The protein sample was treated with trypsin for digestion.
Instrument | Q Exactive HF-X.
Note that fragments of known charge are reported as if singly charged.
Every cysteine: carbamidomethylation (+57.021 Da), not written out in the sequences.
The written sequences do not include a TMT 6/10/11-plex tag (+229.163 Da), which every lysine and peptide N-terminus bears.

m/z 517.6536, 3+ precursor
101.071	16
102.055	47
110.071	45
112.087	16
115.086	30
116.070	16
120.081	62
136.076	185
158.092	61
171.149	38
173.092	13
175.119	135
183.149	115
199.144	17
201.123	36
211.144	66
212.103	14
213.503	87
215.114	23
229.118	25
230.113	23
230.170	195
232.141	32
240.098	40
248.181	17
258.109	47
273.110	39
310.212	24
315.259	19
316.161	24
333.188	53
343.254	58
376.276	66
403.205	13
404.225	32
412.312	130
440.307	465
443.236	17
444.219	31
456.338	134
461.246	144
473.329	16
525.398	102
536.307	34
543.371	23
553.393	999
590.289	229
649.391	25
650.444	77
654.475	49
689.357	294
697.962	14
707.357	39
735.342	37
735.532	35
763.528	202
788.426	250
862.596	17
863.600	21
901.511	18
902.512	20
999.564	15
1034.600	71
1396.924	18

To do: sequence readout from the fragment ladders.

The precursor m/z of 517.6536 at charge 3+ translates to a neutral mass of 1549.939 Da.

The y ladder begins at 19.018 (water plus a proton) and is read from the C-terminus:
y1 175.119: +156.101 = R
y2 232.141: +57.022 = G
y3 333.188: +101.047 = T
y4 461.246: +128.058 = Q
y5 590.289: +129.043 = E
y6 689.357: +99.068 = V
y7 788.426: +99.069 = V
y8 901.511: +113.085 = L/I
From the last y ion up to MH+: 649.44 = unidentified residues

Start at 1.007 (a proton) and follow the b series from the N-terminus:
b2 440.307: +439.300 = a gap that could be L/I + P, after taking off the terminal +229.16
b3 553.393: +113.086 = L/I
b4 650.444: +97.051 = P
b5 763.528: +113.084 = L/I
b6 862.596: +99.068 = V

These singly charged ions give only part of the sequence: {439.300}LPLVVEQTGR. Any L could be I.

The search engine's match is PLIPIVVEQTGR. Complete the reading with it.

439.300: [TMT6plex]-PL, 439.300 by calculation
Whole peptide: calculated 1549.939 Da, measured 1549.939.

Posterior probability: 0.99
Identified fragments: 101.071: Imm-Q, 102.055: Imm-E, 112.087: Imm-R-NH3, 158.092: y(1)-NH3, 171.149: int. VV-CO, 175.119: y(1), 183.149: int. IP-CO, 199.144: int. VV, 201.123: int. VE-CO, 211.144: int. IP, 212.103: int. QT-H2O, 215.114: y(2)-NH3, 229.118: int. VE, 230.113: int. QT, 230.170: intact tag, 232.141: y(2), 240.098: int. EQ-H2O, 258.109: int. EQ, 310.212: int. PIV, 316.161: y(3)-NH3, 333.188: y(3), 412.312: a(2), 440.307: b(2), 443.236: y(4)-H2O, 444.219: y(4)-NH3, 461.246: y(4), 525.398: a(3), 553.393: b(3), 590.289: y(5), 650.444: b(4), 689.357: y(6), 735.532: a(5), 763.528: b(5), 788.426: y(7), 862.596: b(6), 901.511: y(8), 902.512: y(8) isotope